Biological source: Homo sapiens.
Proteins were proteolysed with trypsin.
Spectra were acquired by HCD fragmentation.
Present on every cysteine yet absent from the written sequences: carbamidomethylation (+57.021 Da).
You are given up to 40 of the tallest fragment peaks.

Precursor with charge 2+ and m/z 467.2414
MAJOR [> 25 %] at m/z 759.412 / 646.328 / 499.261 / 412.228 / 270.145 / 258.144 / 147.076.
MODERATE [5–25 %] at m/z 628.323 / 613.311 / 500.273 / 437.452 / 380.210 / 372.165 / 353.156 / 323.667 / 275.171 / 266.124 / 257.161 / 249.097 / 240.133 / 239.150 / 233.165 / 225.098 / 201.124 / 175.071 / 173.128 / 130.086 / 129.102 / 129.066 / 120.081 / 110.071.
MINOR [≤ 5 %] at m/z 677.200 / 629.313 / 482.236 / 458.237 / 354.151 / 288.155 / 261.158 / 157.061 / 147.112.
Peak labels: 147.11: y_1+ +K | 275.17: y_2+ +Q | 412.23: y_3+ +H | 499.26: y_4+ +S | 646.33: y_5+ +F | 323.67: y_5++ | 759.41: y_6+ +L | 380.21: y_6++ | 175.07: b_2+ +SS | 288.16: b_3+ +L | 129.10: y_1-H2O+ | 130.09: y_1-NH3+ | 257.16: y_2-H2O+ | 258.14: y_2-NH3+ | 482.24: y_4-NH3+ | 628.32: y_5-H2O+ | 157.06: b_2-H2O+ | 270.15: b_3-H2O+ | 147.08: a_2+ | 458.24: precursor-H2O++ | 173.13: internal SL-CO | 201.12: internal SL | 225.10: internal SH | 233.17: internal LF-CO | 261.16: internal LF | 266.12: internal HQ | 353.16: internal SHQ | 372.17: internal FSH | 110.07: immonium H | 120.08: immonium F
Rank 1: SSLFSHQK
Est. probability: 99%
Lower-ranked matches: none
Modifications: none | Elemental formula: C41H64N12O13 | Calculated mass: 932.4716 Da | Intensity explained: 89% | Bonds covered: 6 of 7 | Species: Homo sapiens | Observed mass: 932.468 Da | Residues whose order the peaks leave open: none